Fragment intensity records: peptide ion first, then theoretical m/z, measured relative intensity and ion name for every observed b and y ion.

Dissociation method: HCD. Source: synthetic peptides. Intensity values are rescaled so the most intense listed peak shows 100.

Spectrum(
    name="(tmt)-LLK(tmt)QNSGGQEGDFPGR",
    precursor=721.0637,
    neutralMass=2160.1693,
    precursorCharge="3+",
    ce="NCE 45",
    peak_list={175.119: (41, "y1"), 232.140: (6, "y2"), 329.193: (30, "y3"), 343.254: (44, "b1"), 407.302: (9, "b3^2"), 456.338: (20, "b2"), 471.331: (8, "b4^2"), 476.262: (100, "y4"), 528.352: (8, "b5^2"), 571.869: (4, "b6^2"), 591.289: (2, "y5"), 600.379: (7, "b7^2"), 628.890: (5, "b8^2"), 648.310: (12, "y6"), 692.919: (5, "b9^2"), 757.441: (1, "b10^2"), 777.353: (3, "y7"), 785.951: (1, "b11^2"), 813.596: (2, "b3"), 843.465: (6, "b12^2"), 905.411: (1, "y8"), 962.433: (3, "y9"), 1019.454: (5, "y10"), 1106.486: (5, "y11"), 1220.529: (4, "y12"), 1348.588: (2, "y13")}
)

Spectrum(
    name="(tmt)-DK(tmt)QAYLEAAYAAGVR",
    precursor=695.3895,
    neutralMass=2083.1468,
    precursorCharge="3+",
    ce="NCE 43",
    peak_list={175.119: (100, "y1"), 274.187: (5, "y2"), 331.209: (15, "y3"), 345.197: (53, "b1"), 351.731: (21, "b2^2"), 415.760: (71, "b3^2"), 451.279: (90, "b4^2"), 473.283: (24, "y5"), 532.811: (75, "b5^2"), 589.353: (33, "b6^2"), 636.346: (16, "y6"), 653.874: (58, "b7^2"), 702.455: (3, "b2"), 707.383: (16, "y7"), 724.911: (21, "b9^2"), 778.421: (30, "y8"), 806.443: (3, "b10^2"), 830.514: (7, "b3"), 870.486: (5, "y14^2"), 901.551: (5, "b4"), 907.463: (21, "y9"), 955.525: (4, "b14^2"), 1020.547: (13, "y10"), 1064.614: (4, "b5"), 1177.698: (1, "b6"), 1183.611: (9, "y11"), 1254.648: (6, "y12"), 1382.706: (2, "y13")}
)

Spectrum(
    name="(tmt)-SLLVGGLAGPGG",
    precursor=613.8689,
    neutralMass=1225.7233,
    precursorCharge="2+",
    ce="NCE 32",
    peak_list={133.061: (2, "y2"), 230.114: (100, "y3"), 287.135: (50, "y4"), 317.202: (2, "b1"), 358.172: (8, "y5"), 430.286: (12, "b2"), 543.370: (29, "b3"), 642.439: (37, "b4"), 699.460: (14, "b5"), 756.482: (90, "b6"), 869.566: (74, "b7"), 940.603: (86, "b8"), 997.624: (94, "b9")}
)

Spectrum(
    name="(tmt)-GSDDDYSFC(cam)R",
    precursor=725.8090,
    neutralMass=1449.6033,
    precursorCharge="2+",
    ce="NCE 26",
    peak_list={175.119: (18, "y1"), 287.192: (3, "b1"), 335.150: (3, "y2"), 374.224: (3, "b2"), 482.218: (3, "y3"), 489.251: (36, "b3"), 569.250: (3, "y4"), 604.278: (38, "b4"), 719.305: (100, "b5"), 732.313: (98, "y5"), 847.340: (36, "y6"), 882.368: (11, "b6"), 962.367: (30, "y7"), 969.400: (14, "b7"), 1116.468: (14, "b8"), 1164.426: (4, "y9"), 1276.499: (12, "b9")}
)

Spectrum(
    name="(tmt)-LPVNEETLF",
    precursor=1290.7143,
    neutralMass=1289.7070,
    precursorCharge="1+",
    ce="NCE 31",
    peak_list={343.254: (100, "b1"), 440.307: (13, "b2"), 539.375: (33, "b3"), 653.418: (23, "b4"), 782.461: (38, "b5"), 911.504: (59, "b6"), 948.467: (23, "y8"), 1012.551: (64, "b7"), 1125.635: (43, "b8")}
)

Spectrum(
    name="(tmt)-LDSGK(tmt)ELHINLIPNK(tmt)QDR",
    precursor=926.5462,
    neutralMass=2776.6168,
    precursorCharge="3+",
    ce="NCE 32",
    peak_list={175.119: (80, "y1"), 458.281: (40, "b2"), 493.783: (20, "y6^2"), 544.821: (20, "b6^2"), 601.363: (40, "b7^2"), 669.893: (100, "b8^2"), 726.435: (40, "b9^2"), 783.456: (60, "b10^2"), 839.998: (60, "b11^2"), 896.540: (60, "b12^2"), 986.558: (80, "y6"), 1302.260: (20, "b17^2")}
)

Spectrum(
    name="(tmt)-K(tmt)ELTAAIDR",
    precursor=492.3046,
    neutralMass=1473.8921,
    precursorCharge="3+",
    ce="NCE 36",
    peak_list={175.119: (100, "y1"), 294.218: (9, "b1^2"), 358.739: (37, "b2^2"), 403.230: (4, "y3"), 415.281: (13, "b3^2"), 465.805: (21, "b4^2"), 474.267: (8, "y4"), 501.323: (44, "b5^2"), 536.842: (61, "b6^2"), 545.304: (11, "y5"), 587.428: (3, "b1"), 593.384: (8, "b7^2"), 646.352: (24, "y6"), 650.897: (63, "b8^2"), 759.436: (11, "y7"), 888.479: (12, "y8"), 1072.677: (3, "b6")}
)

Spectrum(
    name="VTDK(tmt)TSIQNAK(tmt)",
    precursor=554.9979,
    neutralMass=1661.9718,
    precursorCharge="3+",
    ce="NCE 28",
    peak_list={201.123: (12, "b2"), 337.208: (7, "b4^2"), 345.211: (30, "y4^2"), 376.276: (58, "y1"), 387.732: (7, "b5^2"), 401.753: (5, "y5^2"), 431.248: (12, "b6^2"), 447.313: (48, "y2"), 487.790: (14, "b7^2"), 551.819: (23, "b8^2"), 561.356: (100, "y3"), 608.840: (11, "b9^2"), 644.359: (12, "b10^2"), 673.408: (16, "b4"), 689.414: (77, "y4"), 731.935: (12, "y9^2"), 774.456: (14, "b5"), 802.498: (25, "y5"), 861.488: (29, "b6"), 889.530: (12, "y6"), 974.572: (22, "b7")}
)

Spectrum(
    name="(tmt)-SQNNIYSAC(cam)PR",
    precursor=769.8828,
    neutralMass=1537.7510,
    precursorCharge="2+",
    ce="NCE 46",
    peak_list={175.119: (30, "y1"), 272.172: (38, "y2"), 317.202: (39, "b1"), 432.202: (8, "y3"), 445.261: (27, "b2"), 503.239: (10, "y4"), 559.304: (43, "b3"), 590.271: (13, "y5"), 673.347: (100, "b4"), 753.335: (12, "y6"), 786.431: (29, "b5"), 866.419: (6, "y7"), 949.494: (9, "b6"), 980.462: (4, "y8"), 1036.526: (4, "b7"), 1094.505: (3, "y9"), 1222.563: (2, "y10")}
)

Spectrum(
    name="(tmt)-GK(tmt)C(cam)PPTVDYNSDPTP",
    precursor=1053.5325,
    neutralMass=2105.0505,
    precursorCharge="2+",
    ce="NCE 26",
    peak_list={116.071: (1, "y1"), 314.171: (10, "y3"), 429.198: (2, "y4"), 599.855: (2, "b7^2"), 657.368: (10, "b8^2"), 738.900: (3, "b9^2"), 793.336: (2, "y7"), 795.921: (8, "b10^2"), 804.480: (4, "b3"), 839.437: (6, "b11^2"), 896.951: (100, "b12^2"), 945.477: (4, "b13^2"), 996.001: (41, "b14^2"), 1198.702: (3, "b7"), 1313.729: (3, "b8"), 1792.894: (2, "b12")}
)

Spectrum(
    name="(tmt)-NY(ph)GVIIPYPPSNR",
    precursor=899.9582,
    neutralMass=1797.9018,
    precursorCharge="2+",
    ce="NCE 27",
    peak_list={175.119: (9, "y1"), 289.162: (3, "y2"), 344.213: (8, "b1"), 473.247: (6, "y4"), 570.299: (65, "y5"), 587.243: (6, "b2"), 644.264: (3, "b3"), 733.363: (3, "y6"), 743.333: (15, "b4"), 830.416: (100, "y7"), 856.417: (33, "b5"), 943.500: (22, "y8"), 969.501: (98, "b6"), 1056.584: (7, "y9"), 1229.617: (33, "b8"), 1455.703: (3, "y12"), 1624.797: (4, "b12")}
)

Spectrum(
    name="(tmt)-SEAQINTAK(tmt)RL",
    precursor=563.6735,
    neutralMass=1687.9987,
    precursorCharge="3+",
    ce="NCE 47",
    peak_list={132.102: (3, "y1"), 288.203: (12, "y2"), 317.202: (35, "b1"), 358.753: (5, "y4^2"), 409.276: (5, "y5^2"), 446.245: (94, "b2"), 466.298: (6, "y6^2"), 517.282: (98, "b3"), 522.840: (3, "y7^2"), 586.869: (3, "y8^2"), 622.388: (10, "y9^2"), 645.341: (100, "b4"), 686.909: (5, "y10^2"), 716.498: (3, "y4"), 758.425: (22, "b5"), 817.546: (4, "y5"), 872.468: (9, "b6"), 931.589: (15, "y6"), 1044.673: (5, "y7"), 1172.731: (4, "y8")}
)